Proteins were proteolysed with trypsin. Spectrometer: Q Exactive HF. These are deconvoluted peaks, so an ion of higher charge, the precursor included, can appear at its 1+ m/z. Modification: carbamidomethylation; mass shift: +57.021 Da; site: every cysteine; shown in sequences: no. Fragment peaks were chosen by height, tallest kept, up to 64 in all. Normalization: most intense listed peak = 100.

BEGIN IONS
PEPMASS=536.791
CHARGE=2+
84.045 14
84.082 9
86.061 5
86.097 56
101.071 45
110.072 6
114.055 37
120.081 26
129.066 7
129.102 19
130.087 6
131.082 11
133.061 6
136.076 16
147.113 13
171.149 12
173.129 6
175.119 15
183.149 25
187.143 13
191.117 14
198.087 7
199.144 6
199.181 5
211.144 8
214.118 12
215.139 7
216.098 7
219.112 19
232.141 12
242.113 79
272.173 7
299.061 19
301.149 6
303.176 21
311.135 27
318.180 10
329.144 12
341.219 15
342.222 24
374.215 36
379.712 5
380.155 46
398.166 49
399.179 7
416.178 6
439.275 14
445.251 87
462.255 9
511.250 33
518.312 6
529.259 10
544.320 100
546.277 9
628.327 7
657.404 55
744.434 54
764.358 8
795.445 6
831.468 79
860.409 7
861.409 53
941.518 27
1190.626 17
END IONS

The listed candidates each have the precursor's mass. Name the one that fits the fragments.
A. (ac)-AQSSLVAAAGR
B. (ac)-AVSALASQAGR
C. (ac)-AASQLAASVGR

Chosen: A ((ac)-AQSSLVAAAGR). b and y ions matched in the spectrum: 15 for A, 4 for B and 3 for C.

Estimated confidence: near certain, 99%
Fragment assignments: y1 = 175.12; y2 = 232.14; y3 = 303.18; y4 = 374.22; y5 = 445.25; y6 = 544.32; y7 = 657.40; y8 = 744.43; y9 = 831.47; b1 = 114.06; b2 = 242.11; b3 = 329.14; b4 = 416.18; b5 = 529.26; b6 = 628.33; y10-H2O = 941.52; b3-H2O = 311.14; b4-H2O = 398.17; b5-H2O = 511.25; a1 = 86.06; a2 = 214.12; a3 = 301.15; internal AG = 129.07; internal QS-H2O = 198.09; internal QS = 216.10; Q-NH3 immonium = 84.05; L/I immonium = 86.10; Q immonium = 101.07